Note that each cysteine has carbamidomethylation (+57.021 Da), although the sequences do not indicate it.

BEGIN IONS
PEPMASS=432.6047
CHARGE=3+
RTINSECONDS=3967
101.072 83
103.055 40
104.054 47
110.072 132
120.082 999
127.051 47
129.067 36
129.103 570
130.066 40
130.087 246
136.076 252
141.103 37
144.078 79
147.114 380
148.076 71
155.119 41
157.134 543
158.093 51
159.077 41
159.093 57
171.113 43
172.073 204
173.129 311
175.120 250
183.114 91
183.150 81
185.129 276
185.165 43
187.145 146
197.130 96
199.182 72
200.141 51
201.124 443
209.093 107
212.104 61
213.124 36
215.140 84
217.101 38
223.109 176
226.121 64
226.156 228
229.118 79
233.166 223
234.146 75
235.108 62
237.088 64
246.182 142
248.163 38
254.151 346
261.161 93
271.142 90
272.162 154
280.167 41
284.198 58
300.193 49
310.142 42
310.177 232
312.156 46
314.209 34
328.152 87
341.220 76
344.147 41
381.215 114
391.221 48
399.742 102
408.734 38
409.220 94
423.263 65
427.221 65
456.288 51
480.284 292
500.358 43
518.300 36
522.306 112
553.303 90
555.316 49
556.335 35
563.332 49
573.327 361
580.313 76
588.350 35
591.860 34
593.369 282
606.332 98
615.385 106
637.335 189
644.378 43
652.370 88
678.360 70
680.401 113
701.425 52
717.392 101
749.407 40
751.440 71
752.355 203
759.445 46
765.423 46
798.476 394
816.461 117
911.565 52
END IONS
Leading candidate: LASLLPKPTEVK (very high, 99%)
Monoisotopic mass: 1294.7860 Da; Share of listed intensity explained: 33%; Cleavages seen: 9 of 11; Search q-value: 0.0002; Protein: Mitochondrial protein import protein MAS5 (YDJ1, A0A8H6BX70); Neutral mass: 1294.792 Da
Fragment annotation: 129.103 y1-18; 130.087 y1-17; 147.114 y1; 157.134 a2; 185.129 b2; 246.182 y2; 254.151 b3-18; 272.162 b3; 310.142 int. PTE-18; 314.209 int. SLL; 328.152 int. PTE; 399.742 y7^2; 427.221 int. PTEV; 456.288 y8^2; 553.303 int. PKPTE; 555.316 y5-18; 573.327 y5; 591.860 y11^2; 652.370 int. PKPTEV; 701.425 y6; 798.476 y7; 911.565 y8
Likely co-fragmented peptide: NGVLGLYK (2+), giving 172.073 b2; 271.142 b3; 310.177 y2; 423.263 y3; 480.284 y4; 593.369 y5; 717.392 b7

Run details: Source organism: Candida albicans. Experimental condition: material: isolated mitochondria; extract: FASP trypsin digest. The proteins underwent trypsin digestion. The instrument in this experiment was LTQ Orbitrap Elite; ions were fragmented by HCD.